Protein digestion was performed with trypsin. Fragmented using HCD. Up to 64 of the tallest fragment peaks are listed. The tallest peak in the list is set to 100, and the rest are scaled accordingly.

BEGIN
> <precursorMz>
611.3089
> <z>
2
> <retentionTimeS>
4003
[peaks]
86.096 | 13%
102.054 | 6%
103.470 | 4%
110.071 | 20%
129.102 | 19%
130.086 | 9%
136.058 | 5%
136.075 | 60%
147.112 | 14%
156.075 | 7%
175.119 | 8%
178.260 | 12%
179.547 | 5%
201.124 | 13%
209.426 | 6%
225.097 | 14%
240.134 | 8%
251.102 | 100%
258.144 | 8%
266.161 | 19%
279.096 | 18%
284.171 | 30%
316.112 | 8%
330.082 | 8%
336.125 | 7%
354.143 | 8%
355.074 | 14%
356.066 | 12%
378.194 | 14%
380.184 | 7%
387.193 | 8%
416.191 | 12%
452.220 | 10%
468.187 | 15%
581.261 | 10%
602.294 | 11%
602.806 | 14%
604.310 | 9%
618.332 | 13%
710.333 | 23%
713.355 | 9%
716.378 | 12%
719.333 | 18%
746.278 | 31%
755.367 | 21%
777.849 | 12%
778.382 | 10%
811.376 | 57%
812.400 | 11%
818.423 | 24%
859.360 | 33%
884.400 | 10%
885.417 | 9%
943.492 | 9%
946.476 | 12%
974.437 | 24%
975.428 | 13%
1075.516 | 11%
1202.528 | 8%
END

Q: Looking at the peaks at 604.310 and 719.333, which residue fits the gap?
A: It works out to 115.023, which fits aspartate (D) (residue mass 115.027).

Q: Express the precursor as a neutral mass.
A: In daltons, 1220.603, from (m/z − 1.00728) × 2.

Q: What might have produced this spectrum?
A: (pyro)-QLIEHDVQEK - 0.99

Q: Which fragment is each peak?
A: 86.10: immonium L/I; 102.05: immonium E; 110.07: immonium H; 129.10: y1-H2O; 130.09: y1-NH3; 147.11: y1; 258.14: y2-H2O; 378.19: y6++; 387.19: y3-NH3; 602.29: precursor-H2O++; 602.81: precursor-NH3++; 604.31: b5; 719.33: b6; 755.37: y6; 884.40: y7; 946.48: b8; 1075.52: b9

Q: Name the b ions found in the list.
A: b5, b6, b8 and b9.

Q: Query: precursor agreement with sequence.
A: A theoretical m/z of 611.3091 puts the error at -0.4 ppm.